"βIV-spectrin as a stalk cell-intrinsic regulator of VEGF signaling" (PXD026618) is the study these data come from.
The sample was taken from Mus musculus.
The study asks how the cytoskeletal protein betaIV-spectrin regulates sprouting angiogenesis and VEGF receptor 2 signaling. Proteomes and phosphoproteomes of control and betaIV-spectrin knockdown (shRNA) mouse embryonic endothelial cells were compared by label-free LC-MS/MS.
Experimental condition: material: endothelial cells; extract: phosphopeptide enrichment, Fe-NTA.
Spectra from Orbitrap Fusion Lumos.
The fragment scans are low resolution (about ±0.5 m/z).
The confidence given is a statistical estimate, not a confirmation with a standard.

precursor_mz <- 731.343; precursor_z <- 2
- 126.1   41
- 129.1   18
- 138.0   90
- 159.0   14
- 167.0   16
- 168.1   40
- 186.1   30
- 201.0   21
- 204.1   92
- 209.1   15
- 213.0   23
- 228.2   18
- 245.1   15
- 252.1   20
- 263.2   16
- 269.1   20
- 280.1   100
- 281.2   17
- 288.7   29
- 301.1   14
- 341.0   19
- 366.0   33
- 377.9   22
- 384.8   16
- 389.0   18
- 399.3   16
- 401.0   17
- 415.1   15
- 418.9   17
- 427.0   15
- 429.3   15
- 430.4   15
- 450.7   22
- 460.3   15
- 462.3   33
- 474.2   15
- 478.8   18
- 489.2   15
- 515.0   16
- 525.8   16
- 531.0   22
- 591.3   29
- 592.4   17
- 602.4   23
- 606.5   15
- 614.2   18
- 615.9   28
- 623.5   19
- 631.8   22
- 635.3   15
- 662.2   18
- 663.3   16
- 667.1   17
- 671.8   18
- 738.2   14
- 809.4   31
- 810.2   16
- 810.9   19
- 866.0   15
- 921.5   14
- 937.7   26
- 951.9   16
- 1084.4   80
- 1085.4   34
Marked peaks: 462.3: y4, 591.3: y5 +E, 662.2: y6 +A, 809.4: y7 +F, 1084.4: y9 +FQ, 245.1: y2-NH3, 167.0: b2-H3PO4, 280.1: b3-H3PO4, 635.3: b5-H2O, 810.2: y7 iso1, 1085.4: y9 iso1
Top hit: S(+79.97)PLFQFAEISSR, probability 99%
Mods: phosphorylation on S1 | Chemical formula: C63H97N16O22P | Monoisotopic mass: 1460.6701 Da | From protein: HMG box transcription factor BBX (Bbx, Q8VBW5) | Position in protein: 242-253 | Precursor neutral mass: 1460.671 Da | Stretches of unproven order: S1-L3, F4-Q5, I9-R12